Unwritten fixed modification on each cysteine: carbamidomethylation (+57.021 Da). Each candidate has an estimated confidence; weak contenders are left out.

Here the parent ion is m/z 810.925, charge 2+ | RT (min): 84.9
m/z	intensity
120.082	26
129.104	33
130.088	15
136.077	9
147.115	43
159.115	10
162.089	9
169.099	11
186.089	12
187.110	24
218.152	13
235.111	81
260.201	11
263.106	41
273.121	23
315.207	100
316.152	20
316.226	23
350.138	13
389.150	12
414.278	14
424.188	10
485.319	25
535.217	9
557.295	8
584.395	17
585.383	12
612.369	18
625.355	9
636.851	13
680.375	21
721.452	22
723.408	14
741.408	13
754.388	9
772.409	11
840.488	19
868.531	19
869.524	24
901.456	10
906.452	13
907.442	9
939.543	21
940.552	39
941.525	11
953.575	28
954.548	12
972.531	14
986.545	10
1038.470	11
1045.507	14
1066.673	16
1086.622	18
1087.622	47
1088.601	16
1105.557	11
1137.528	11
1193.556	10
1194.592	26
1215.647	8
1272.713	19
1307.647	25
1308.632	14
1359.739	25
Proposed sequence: DFSGQFAFHVGLPAK, confident
PTMs: none
Chemical formula: C77H109N19O20
Calculated mass: 1619.8096 Da
Backbone bonds with an ion: 10 of 14
Peptide ends: one end was not made by the enzyme
Stretches of unproven order: D1-F2, G4-Q5, A7-F8, H9-V10
Assigned peaks: y3 = 315.207 | a2 = 235.111 | y1 = 147.115 | b2 = 263.106 | y1-H2O = 129.104 | imm F = 120.082 | y5 = 485.319 | SGQ internal = 273.121 | y7 = 721.452 | y9 = 939.543 | y10 = 1086.622 | y1-NH3 = 130.088 | y2 = 218.152 | b3 = 350.138 | b4-H2O = 389.150 | b11 = 1193.556 | b5 = 535.217

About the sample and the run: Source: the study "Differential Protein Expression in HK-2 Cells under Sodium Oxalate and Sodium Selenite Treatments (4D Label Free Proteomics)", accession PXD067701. Species sampled: Homo sapiens. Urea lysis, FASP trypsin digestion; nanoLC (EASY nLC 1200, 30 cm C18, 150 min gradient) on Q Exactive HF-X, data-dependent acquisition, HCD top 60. Recorded for this sample: strain: HK-2; material: cells. Peptides were produced with trypsin as the protease. Ions fragmented via HCD.